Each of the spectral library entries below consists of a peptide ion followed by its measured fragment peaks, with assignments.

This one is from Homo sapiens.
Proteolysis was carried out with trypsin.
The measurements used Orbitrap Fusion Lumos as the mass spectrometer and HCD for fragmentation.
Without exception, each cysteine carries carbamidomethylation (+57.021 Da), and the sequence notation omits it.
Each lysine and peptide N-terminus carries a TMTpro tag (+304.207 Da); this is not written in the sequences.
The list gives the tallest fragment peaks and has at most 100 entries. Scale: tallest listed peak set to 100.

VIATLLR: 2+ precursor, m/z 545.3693
[
pic 110.071 / 1
pic 115.087 / 1
pic 116.071 / 1
pic 120.081 / 2
pic 136.076 / 1
pic 156.113 / 3
pic 158.092 / 5 "y1-NH3"
pic 175.119 / 44 "y1"
pic 178.408 / 29
pic 199.180 / 2
pic 215.139 / 1
pic 227.175 / 1
pic 230.170 / 6
pic 232.177 / 2
pic 233.180 / 2
pic 268.165 / 4 "internal-IAT-H2O"
pic 271.176 / 11 "y2-NH3"
pic 286.176 / 2 "internal-IAT"
pic 288.203 / 4 "y2"
pic 305.215 / 4 "tag ion"
pic 322.227 / 1
pic 323.225 / 3
pic 336.225 / 4
pic 345.229 / 3
pic 376.288 / 6 "a1"
pic 381.250 / 1
pic 384.260 / 3 "y3-NH3"
pic 392.767 / 2
pic 399.260 / 2 "internal-IATL"
pic 401.287 / 3 "y3"
pic 404.283 / 17 "b1"
pic 451.320 / 2
pic 485.309 / 2 "y4-NH3"
pic 502.335 / 3 "y4"
pic 517.367 / 11 "b2"
pic 523.356 / 6
pic 536.364 / 6 "precursor-H2O++"
pic 556.344 / 1 "y5-NH3"
pic 573.372 / 6 "y5"
pic 588.404 / 15 "b3"
pic 612.383 / 1
pic 645.424 / 2
pic 661.457 / 1 "a4"
pic 669.429 / 1 "y6-NH3"
pic 671.441 / 13 "b4-H2O"
pic 676.381 / 2
pic 686.455 / 16 "y6"
pic 689.452 / 29 "b4"
pic 725.466 / 2
pic 758.509 / 2
pic 774.541 / 3 "a5"
pic 784.525 / 9 "b5-H2O"
pic 802.535 / 19 "b5"
pic 838.550 / 1
pic 842.545 / 1
pic 857.557 / 4
pic 860.567 / 10
pic 884.567 / 1
pic 885.568 / 2
pic 889.584 / 2
pic 890.585 / 2
pic 910.576 / 1
pic 911.571 / 7
pic 914.583 / 3
pic 915.571 / 1
pic 915.618 / 4 "b6"
pic 916.588 / 5
pic 917.588 / 7
pic 927.597 / 16
pic 928.595 / 62
pic 929.594 / 89
pic 932.605 / 52
pic 933.608 / 63
pic 934.612 / 100
pic 955.592 / 1
pic 956.589 / 3
pic 957.590 / 5
pic 958.593 / 6
pic 961.602 / 5
pic 962.605 / 5
pic 963.609 / 6
]
How sure: 0.95

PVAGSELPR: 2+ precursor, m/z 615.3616
[
pic 110.071 / 11
pic 118.730 / 2
pic 118.841 / 2
pic 119.287 / 2
pic 119.399 / 2
pic 119.510 / 2
pic 120.081 / 2
pic 136.051 / 2
pic 136.076 / 6
pic 140.082 / 2
pic 158.092 / 2 "y1-NH3"
pic 173.150 / 2
pic 175.119 / 13 "y1"
pic 178.408 / 64
pic 207.643 / 2
pic 212.139 / 2
pic 221.640 / 2
pic 230.170 / 13
pic 232.177 / 4
pic 233.180 / 5
pic 255.145 / 28 "y2-NH3"
pic 272.172 / 15 "y2"
pic 286.162 / 3
pic 286.690 / 3
pic 305.214 / 18 "tag ion"
pic 313.085 / 2
pic 323.225 / 15
pic 331.097 / 2
pic 368.229 / 4 "y3-NH3"
pic 376.288 / 3
pic 377.214 / 2
pic 385.256 / 25 "y3"
pic 404.283 / 8
pic 414.233 / 3
pic 419.921 / 2
pic 440.925 / 2
pic 442.273 / 3
pic 451.320 / 8
pic 468.278 / 2
pic 473.341 / 6 "a2"
pic 488.272 / 2
pic 501.336 / 13 "b2"
pic 508.342 / 2
pic 514.299 / 2 "y4"
pic 517.367 / 4
pic 562.352 / 2
pic 572.373 / 10 "b3"
pic 574.388 / 6
pic 579.379 / 2
pic 591.414 / 2
pic 596.303 / 3
pic 601.331 / 2 "y5"
pic 606.357 / 6 "precursor-H2O++"
pic 617.392 / 2
pic 624.298 / 3
pic 629.395 / 6 "b4"
pic 645.391 / 2
pic 652.391 / 3
pic 658.352 / 9 "y6"
pic 674.452 / 3
pic 698.417 / 4 "b5-H2O"
pic 702.447 / 7
pic 708.383 / 2
pic 709.388 / 4
pic 716.426 / 7 "b5"
pic 729.388 / 15 "y7"
pic 737.384 / 3
pic 753.440 / 3
pic 797.414 / 2
pic 798.416 / 2
pic 815.531 / 2
pic 817.474 / 5 "a6"
pic 827.456 / 4 "b6-H2O"
pic 828.457 / 8 "y8"
pic 845.468 / 36 "b6"
pic 892.964 / 2
pic 925.509 / 21
pic 930.557 / 3 "a7"
pic 958.552 / 21 "b7"
pic 979.522 / 2
pic 982.531 / 4
pic 997.544 / 7
pic 1000.553 / 17
pic 1050.557 / 3
pic 1051.556 / 7
pic 1054.567 / 4
pic 1055.570 / 5
pic 1056.571 / 7
pic 1057.576 / 9
pic 1067.582 / 19
pic 1068.580 / 66
pic 1069.579 / 97
pic 1072.590 / 48
pic 1073.594 / 67
pic 1074.598 / 100
pic 1096.573 / 3
pic 1097.573 / 4
pic 1098.578 / 5
pic 1099.578 / 5
pic 1101.587 / 5
]
How sure: 0.99

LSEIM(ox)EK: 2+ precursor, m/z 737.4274
[
pic 178.407 / 24
pic 178.414 / 1
pic 230.170 / 7
pic 232.177 / 2
pic 233.180 / 3
pic 276.216 / 1
pic 305.214 / 6 "tag ion"
pic 388.288 / 2
pic 390.304 / 4 "a1"
pic 418.299 / 12 "b1"
pic 451.320 / 8 "y1"
pic 505.331 / 4 "b2"
pic 562.352 / 1 "y2-H2O"
pic 580.363 / 5 "y2"
pic 606.379 / 2 "a3"
pic 634.374 / 12 "b3"
pic 662.411 / 5
pic 663.400 / 9 "y3-CH4SO"
pic 677.397 / 2
pic 696.424 / 3
pic 705.429 / 100 "precursor-CH4SO++"
pic 719.462 / 9 "a4"
pic 727.398 / 3 "y3"
pic 728.421 / 3 "precursor-H2O++"
pic 729.916 / 4
pic 747.458 / 9 "b4"
pic 776.484 / 4 "y4-CH4SO"
pic 830.494 / 3 "b5-CH4SO"
pic 840.482 / 2 "y4"
pic 894.492 / 2 "b5"
pic 905.526 / 3 "y5-CH4SO"
pic 959.537 / 4 "b6-CH4SO"
pic 969.524 / 2 "y5"
pic 977.546 / 1
pic 992.558 / 9 "y6-CH4SO"
pic 1023.535 / 2 "b6"
pic 1041.544 / 1
pic 1056.557 / 4 "y6"
pic 1105.640 / 3
pic 1169.636 / 1
pic 1177.679 / 2
pic 1180.686 / 4
pic 1231.694 / 1
pic 1236.719 / 1
pic 1237.715 / 2
pic 1241.673 / 1
pic 1244.682 / 2
pic 1247.722 / 4
pic 1248.715 / 15
pic 1249.713 / 16
pic 1252.722 / 10
pic 1253.726 / 14
pic 1254.729 / 18
pic 1294.701 / 1
pic 1298.701 / 1
pic 1300.708 / 1
pic 1301.707 / 2
pic 1311.720 / 2
pic 1312.713 / 8
pic 1316.719 / 6
pic 1317.723 / 7
pic 1318.727 / 10
]
How sure: 0.99

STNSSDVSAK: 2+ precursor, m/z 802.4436
[
pic 149.412 / 3
pic 149.422 / 3
pic 149.432 / 3
pic 149.447 / 4
pic 149.456 / 4
pic 149.461 / 4
pic 149.466 / 5
pic 149.471 / 5
pic 149.476 / 4
pic 149.481 / 6
pic 149.486 / 5
pic 149.491 / 8
pic 149.496 / 6
pic 149.501 / 8
pic 149.506 / 8
pic 149.510 / 8
pic 149.515 / 16
pic 149.520 / 15
pic 149.525 / 28
pic 149.531 / 25
pic 149.535 / 32
pic 149.541 / 72
pic 149.546 / 65
pic 149.552 / 26
pic 149.556 / 28
pic 149.562 / 25
pic 149.567 / 15
pic 149.572 / 16
pic 149.577 / 7
pic 149.581 / 9
pic 149.586 / 7
pic 149.591 / 7
pic 149.596 / 8
pic 149.601 / 5
pic 149.606 / 7
pic 149.611 / 3
pic 149.616 / 5
pic 149.621 / 4
pic 149.625 / 4
pic 149.631 / 5
pic 149.640 / 4
pic 149.650 / 4
pic 149.675 / 3
pic 160.972 / 4
pic 178.401 / 4
pic 178.406 / 26
pic 178.412 / 7
pic 178.416 / 4
pic 230.170 / 28
pic 232.177 / 6
pic 233.180 / 10
pic 305.215 / 15 "tag ion"
pic 323.225 / 5
pic 364.252 / 3 "a1"
pic 388.288 / 4
pic 392.247 / 19 "b1"
pic 451.321 / 37 "y1"
pic 465.299 / 3 "a2"
pic 493.294 / 9 "b2"
pic 522.358 / 26 "y2"
pic 607.338 / 15 "b3"
pic 609.390 / 45 "y3"
pic 666.375 / 4 "a4"
pic 694.370 / 13 "b4"
pic 708.458 / 38 "y4"
pic 780.430 / 4
pic 781.401 / 8 "b5"
pic 784.432 / 5
pic 793.438 / 23 "precursor-H2O++"
pic 823.485 / 10 "y5"
pic 896.428 / 72 "b6"
pic 910.516 / 16 "y6"
pic 967.501 / 5 "a7"
pic 995.496 / 37 "b7"
pic 997.548 / 14 "y7"
pic 1064.516 / 5 "b8-H2O"
pic 1082.527 / 29 "b8"
pic 1111.591 / 10 "y8"
pic 1125.568 / 3 "a9"
pic 1135.555 / 8 "b9-H2O"
pic 1153.564 / 23 "b9"
pic 1171.577 / 7
pic 1212.639 / 16 "y9"
pic 1299.672 / 14
pic 1356.697 / 4
pic 1371.706 / 11
pic 1374.713 / 21
pic 1413.724 / 4
pic 1424.728 / 6
pic 1425.727 / 12
pic 1428.734 / 7
pic 1429.735 / 10
pic 1430.739 / 10
pic 1431.738 / 15
pic 1441.750 / 22
pic 1442.744 / 66
pic 1443.742 / 89
pic 1446.752 / 50
pic 1447.754 / 67
pic 1448.758 / 100
]
How sure: 0.99